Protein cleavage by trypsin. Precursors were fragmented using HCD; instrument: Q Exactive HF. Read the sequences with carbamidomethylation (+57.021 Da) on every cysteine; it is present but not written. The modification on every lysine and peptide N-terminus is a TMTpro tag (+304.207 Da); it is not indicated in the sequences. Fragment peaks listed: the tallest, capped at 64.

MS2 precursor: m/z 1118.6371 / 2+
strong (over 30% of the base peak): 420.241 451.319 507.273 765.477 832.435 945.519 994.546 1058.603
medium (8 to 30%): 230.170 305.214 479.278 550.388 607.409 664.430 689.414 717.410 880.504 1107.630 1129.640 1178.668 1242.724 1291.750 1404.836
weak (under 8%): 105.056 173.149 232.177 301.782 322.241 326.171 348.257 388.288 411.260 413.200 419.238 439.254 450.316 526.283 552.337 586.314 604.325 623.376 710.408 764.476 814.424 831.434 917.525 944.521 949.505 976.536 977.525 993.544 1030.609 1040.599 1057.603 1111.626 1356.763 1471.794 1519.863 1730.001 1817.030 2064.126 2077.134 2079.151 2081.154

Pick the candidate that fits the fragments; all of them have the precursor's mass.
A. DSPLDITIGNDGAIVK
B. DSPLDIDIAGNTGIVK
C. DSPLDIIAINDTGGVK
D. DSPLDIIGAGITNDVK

Best fit: C
Matching the b and y ions to the spectrum gives 13 for A, 13 for B, 25 for C and 17 for D.

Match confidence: 99%
Marked peaks:
305.214 intact tag
326.171 int. PLD
413.200 int. SPLD
420.241 b1
439.254 int. PLDI
451.319 y1
479.278 a2
507.273 b2
550.388 y2
552.337 int. PLDII
586.314 b3-H2O
604.325 b3
607.409 y3
623.376 int. PLDIIA
664.430 y4
689.414 a4
717.410 b4
765.477 y5
814.424 b5-H2O
832.435 b5
880.504 y6
917.525 a6
945.519 b6
976.536 y7-H2O
977.525 y7-NH3
994.546 y7
1030.609 a7
1040.599 b7-H2O
1058.603 b7
1107.630 y8
1111.626 b8-H2O
1129.640 b8
1178.668 y9
1242.724 b9
1291.750 y10
1356.763 b10
1404.836 y11
1471.794 b11
1519.863 y12
1730.001 y14
1817.030 y15